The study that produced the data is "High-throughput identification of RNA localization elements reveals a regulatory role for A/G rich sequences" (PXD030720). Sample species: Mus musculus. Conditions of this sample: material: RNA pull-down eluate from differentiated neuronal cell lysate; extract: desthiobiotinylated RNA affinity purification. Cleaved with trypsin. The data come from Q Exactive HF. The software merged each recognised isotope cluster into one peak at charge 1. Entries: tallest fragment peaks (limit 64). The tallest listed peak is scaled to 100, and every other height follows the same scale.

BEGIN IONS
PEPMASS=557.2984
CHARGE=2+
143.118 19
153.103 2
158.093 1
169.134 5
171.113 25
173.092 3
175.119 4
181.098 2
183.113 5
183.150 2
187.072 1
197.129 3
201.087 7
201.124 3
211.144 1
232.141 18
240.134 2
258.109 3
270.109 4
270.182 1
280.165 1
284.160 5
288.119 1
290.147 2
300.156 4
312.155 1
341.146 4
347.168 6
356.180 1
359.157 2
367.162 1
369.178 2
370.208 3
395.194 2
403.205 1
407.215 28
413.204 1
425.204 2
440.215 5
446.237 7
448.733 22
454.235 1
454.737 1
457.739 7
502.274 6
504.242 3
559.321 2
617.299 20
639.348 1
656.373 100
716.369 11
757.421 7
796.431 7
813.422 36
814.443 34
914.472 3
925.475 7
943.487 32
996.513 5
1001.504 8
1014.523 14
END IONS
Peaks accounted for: y1 = 175.12; y2 = 232.14; y3 = 347.17; y4 = 446.24; y5 = 559.32; y5++ = 280.17; y6 = 656.37; y7 = 757.42; y8 = 814.44; y9 = 943.49; y10 = 1014.52; b2 = 171.11; b3 = 300.16; y1-NH3 = 158.09; y6-NH3 = 639.35; y7-H2O++ = 370.21; y8-H2O = 796.43; y9-H2O = 925.48; y10-H2O = 996.51; b2-H2O = 153.10; b5-H2O = 440.22; a2 = 143.12; AE-CO internal = 173.09; PL-CO internal = 183.15; EG internal = 187.07; AE internal = 201.09; PL internal = 211.14; AEG internal = 258.11; EGT-H2O internal = 270.11; EGT internal = 288.12; AEGT internal = 359.16
Best hit: VAEGTPLVDGR
Certainty: 0.99
Modifications: none | Calculated monoisotopic mass: 1112.5826 Da | Matched intensity: 63% | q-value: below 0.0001 | Organism: Mus musculus | Neutral mass: 1112.582 Da | Order not shown by the fragments: none